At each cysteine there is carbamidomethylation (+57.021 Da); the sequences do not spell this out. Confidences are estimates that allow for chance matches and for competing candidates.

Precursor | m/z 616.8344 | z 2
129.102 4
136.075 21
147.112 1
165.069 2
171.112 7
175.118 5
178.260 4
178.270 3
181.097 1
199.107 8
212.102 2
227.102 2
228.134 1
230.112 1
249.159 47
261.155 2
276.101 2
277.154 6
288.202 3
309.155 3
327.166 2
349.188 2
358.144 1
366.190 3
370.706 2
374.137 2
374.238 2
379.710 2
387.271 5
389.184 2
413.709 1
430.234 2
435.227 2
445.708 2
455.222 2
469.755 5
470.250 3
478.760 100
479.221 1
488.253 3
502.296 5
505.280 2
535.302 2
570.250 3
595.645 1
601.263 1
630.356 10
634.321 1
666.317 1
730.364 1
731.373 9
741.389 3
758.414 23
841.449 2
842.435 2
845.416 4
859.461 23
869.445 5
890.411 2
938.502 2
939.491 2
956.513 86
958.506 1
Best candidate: YIPTQQDVLR [good, 85%]; alternatively YLPTQQDVLR [speculative, 15%]
The sequence fits with Ile and with Leu.
Modifications: none | Chemical formula: C55H89N15O17 | Precursor error: -1.5 ppm | Cleavages seen: 9 of 9 | Precursor neutral mass: 1231.654 Da
Fragment ions under the best match: {"Imm-Y": 136.075, "int PT-CO": 171.112, "y(1)": 175.118, "int PT-H2O": 181.097, "int PT": 199.107, "int TQ-H2O": 212.102, "int TQ": 230.112, "a(2)": 249.159, "b(2)": 277.154, "y(2)": 288.202, "int PTQ-H2O": 309.155, "int PTQ": 327.166, "y(6)-H2O++": 370.706, "y(6)++": 379.710, "y(3)": 387.271, "y(7)++": 430.234, "int PTQQ": 455.222, "y(8)-H2O++": 469.755, "y(8)-NH3++": 470.250, "y(8)++": 478.760, "y(4)": 502.296, "y(9)++": 535.302, "int PTQQD": 570.250, "y(5)": 630.356, "b(6)": 731.373, "y(6)-NH3": 741.389, "y(6)": 758.414, "y(7)-H2O": 841.449, "y(7)-NH3": 842.435, "y(7)": 859.461, "y(8)-H2O": 938.502, "y(8)-NH3": 939.491, "y(8)": 956.513}

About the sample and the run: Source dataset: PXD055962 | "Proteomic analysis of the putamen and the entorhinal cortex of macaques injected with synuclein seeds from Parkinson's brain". Experimental condition: organism: Papio (baboon). Cleaved with trypsin. Data were collected with HCD fragmentation on Orbitrap Fusion Lumos.